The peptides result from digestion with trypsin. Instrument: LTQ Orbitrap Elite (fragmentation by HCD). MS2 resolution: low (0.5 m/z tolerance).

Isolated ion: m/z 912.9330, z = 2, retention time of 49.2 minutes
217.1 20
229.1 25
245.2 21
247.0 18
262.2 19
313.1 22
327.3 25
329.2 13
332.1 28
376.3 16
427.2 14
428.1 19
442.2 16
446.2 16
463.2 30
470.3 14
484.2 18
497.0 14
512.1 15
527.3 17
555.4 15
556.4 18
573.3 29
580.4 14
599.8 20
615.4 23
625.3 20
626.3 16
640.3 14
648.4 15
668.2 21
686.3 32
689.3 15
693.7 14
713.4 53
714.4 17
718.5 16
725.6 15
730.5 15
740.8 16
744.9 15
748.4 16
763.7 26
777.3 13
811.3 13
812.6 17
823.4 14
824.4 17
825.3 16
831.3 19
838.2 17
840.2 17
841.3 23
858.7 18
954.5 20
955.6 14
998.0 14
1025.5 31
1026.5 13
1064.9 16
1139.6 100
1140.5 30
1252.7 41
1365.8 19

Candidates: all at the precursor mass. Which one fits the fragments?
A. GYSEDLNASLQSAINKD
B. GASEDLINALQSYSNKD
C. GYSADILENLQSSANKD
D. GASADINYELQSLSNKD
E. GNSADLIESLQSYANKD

B, peptide GASEDLINALQSYSNKD. Matches (b and y ions) = 3 for A, 14 for B, 2 for C, 3 for D and 5 for E.

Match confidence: firm, 99%
Assignments:
  262.2 y2
  376.3 y3
  463.2 y4
  626.3 y5
  713.4 y6
  841.3 y7
  954.5 y8
  1025.5 y9
  1139.6 y10
  1252.7 y11
  1365.8 y12
  573.3 b6
  686.3 b7
  245.2 y2-NH3
  446.2 y4-NH3
  824.4 y7-NH3
  442.2 b5-H2O
  714.4 y6 13C
  955.6 y8 13C
  1026.5 y9 13C
  1140.5 y10 13C